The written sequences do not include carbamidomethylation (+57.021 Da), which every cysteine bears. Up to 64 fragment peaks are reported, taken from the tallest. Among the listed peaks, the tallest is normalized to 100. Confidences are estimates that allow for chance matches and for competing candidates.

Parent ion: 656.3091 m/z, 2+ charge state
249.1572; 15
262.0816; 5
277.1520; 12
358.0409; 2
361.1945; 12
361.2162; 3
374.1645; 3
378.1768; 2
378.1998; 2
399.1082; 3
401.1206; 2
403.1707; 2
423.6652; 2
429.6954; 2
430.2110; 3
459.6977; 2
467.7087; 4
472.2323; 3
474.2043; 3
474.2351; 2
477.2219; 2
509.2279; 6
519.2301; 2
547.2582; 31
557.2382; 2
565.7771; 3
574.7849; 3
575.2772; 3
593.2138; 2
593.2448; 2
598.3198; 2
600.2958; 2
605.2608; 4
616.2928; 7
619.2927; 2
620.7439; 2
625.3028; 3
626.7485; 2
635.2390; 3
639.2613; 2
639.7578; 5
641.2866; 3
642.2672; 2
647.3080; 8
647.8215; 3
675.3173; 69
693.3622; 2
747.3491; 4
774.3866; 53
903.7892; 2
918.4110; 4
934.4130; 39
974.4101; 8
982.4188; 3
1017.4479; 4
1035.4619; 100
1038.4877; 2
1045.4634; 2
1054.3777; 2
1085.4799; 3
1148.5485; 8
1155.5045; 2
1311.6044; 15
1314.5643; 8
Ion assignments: 249.1572 a2; 262.0816 internal-TC; 277.1520 b2; 361.1945 y2; 378.1998 b3; 467.7087 y7(2+); 472.2323 y3-H2O; 474.2351 internal-LTCV; 509.2279 y8-H2O(2+); 547.2582 y4; 565.7771 y9-H2O(2+); 574.7849 y9(2+); 619.2927 b5-H2O; 647.3080 p-H2O(2+); 675.3173 y5; 747.3491 b6-H2O; 774.3866 y6; 934.4130 y7; 1017.4479 y8-H2O; 1035.4619 y8; 1148.5485 y9; 1311.6044 p
Proposed peptides:
1) YLTCVQGEWR 0.99
Mods: only the fixed ones
Theoretical neutral mass: 1310.6078 Da
Mass error: -3.1 ppm
Share of listed intensity explained: 77%
Cleavages seen: 7 of 9
Neutral mass: 1310.604 Da
Order taken from the database: G7-E8, W9-R10

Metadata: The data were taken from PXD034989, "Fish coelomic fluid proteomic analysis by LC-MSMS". Digestion was done with trypsin. Instrument for these spectra: timsTOF Pro.